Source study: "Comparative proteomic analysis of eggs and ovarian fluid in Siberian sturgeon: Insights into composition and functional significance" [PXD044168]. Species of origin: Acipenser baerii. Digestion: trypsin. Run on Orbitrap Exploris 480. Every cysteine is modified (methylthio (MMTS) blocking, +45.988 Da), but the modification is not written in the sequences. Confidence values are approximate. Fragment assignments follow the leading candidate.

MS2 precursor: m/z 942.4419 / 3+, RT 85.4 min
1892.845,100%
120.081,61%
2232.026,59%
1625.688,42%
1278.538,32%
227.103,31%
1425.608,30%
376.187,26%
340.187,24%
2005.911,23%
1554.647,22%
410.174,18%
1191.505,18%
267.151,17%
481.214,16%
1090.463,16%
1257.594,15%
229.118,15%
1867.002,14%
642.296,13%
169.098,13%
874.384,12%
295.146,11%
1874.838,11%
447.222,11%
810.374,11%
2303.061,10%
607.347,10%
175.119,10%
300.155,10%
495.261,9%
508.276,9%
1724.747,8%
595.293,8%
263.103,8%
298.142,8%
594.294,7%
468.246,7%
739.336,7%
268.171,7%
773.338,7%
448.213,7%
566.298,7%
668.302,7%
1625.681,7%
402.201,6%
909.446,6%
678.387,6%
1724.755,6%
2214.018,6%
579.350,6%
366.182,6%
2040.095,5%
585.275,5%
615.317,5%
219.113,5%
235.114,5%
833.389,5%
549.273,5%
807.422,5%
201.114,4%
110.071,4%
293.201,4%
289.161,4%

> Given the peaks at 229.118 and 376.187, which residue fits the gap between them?
The separation is 147.069, consistent with phenylalanine (F) at residue mass 147.068.

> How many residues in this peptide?
26 amino acid residues.

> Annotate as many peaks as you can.
110.071: immonium H
120.081: immonium F
169.098: internal AP
175.119: y1
219.113: internal FA
227.103: internal PE
229.118: b2
263.103: internal DF
267.151: internal FF-CO
295.146: internal FF
298.142: internal APE
300.155: internal VAE
340.187: internal PEL
366.182: internal FFA
376.187: b3
410.174: internal DFF
447.222: internal VAEF
448.213: y4
468.246: internal PAVAE
508.276: internal PELPA
566.298: a5
585.275: y5
594.294: b5
607.347: internal PELPAV
615.317: internal PAVAEF
642.296: y6
773.338: y7
874.384: y8
1090.463: y10
1191.505: y11
1278.538: y12
1425.608: y13
1554.647: y14
1625.688: y15
1724.755: y16
1874.838: y18-H2O
1892.845: y18
2214.018: y21-H2O
2232.026: y21
2303.061: y22

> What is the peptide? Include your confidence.
LDFFAPELPAVAEFSTSETMGHSADR (confidence 99%)
Likely co-fragmented peptide: SDGLQQGYQVAAYTDNR/2 at m/z 943.44, with y2 289.161, y5 668.302, y6 739.336, y7 810.374, y8 909.446, y11 1257.594